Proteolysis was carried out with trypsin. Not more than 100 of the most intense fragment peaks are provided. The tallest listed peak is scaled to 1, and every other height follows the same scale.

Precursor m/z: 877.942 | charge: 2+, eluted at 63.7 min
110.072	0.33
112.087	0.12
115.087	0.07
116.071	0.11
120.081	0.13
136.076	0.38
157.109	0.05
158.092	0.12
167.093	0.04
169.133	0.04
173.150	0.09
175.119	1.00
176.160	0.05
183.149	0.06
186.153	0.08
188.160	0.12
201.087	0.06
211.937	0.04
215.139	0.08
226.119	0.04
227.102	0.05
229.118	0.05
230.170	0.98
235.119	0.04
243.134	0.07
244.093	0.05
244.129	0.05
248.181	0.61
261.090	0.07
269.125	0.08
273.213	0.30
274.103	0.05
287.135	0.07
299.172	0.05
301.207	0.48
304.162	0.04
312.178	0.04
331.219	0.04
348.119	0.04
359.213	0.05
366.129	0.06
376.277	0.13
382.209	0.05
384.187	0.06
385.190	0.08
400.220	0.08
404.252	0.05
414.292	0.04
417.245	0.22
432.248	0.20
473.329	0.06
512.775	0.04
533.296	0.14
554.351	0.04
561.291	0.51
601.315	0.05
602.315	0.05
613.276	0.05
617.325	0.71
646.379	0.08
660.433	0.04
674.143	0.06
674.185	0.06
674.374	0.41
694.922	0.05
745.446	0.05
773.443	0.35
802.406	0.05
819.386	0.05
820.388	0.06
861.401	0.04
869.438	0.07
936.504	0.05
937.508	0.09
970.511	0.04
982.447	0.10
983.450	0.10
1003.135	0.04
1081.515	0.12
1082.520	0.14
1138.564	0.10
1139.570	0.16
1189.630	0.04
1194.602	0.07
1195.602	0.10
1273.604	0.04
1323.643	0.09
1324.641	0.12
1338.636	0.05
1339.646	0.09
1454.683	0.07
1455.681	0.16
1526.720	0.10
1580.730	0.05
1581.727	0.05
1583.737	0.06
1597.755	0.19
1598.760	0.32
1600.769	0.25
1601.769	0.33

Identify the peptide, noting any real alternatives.
- [TMT6plex]-AMEIVYSDAELER: confident

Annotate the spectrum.
y1+ 175.12
y2+ 304.16
y3+ 417.25
y5+ 617.33
y7+ 819.39
y8+ 982.45
y9+ 1081.52
y10+ 1194.60
y11+ 1323.64
y12+ 1454.68
b1+ 301.21
b2+ 432.25
b3+ 561.29
b4+ 674.37
b5+ 773.44
b6+ 936.50
b8+ 1138.56
b10+ 1338.64
y1-H2O+ 157.11
y1-NH3+ 158.09
y2-NH3+ 287.14
y3-NH3+ 400.22
a1+ 273.21
a2+ 404.25
a3+ 533.30
a4+ 646.38
a5+ 745.45
prec-NH3++ 869.44
internal AE 201.09
internal EI-CO 215.14
internal EI 243.13
internal ME 261.09
internal SDA 274.10
internal YSD-H2O 348.12
internal YSD 366.13
immonium R-NH3 112.09
immonium Y 136.08
intact tag 230.17
y8+ isotope 983.45
y9+ isotope 1082.52
y10+ isotope 1195.60
y11+ isotope 1324.64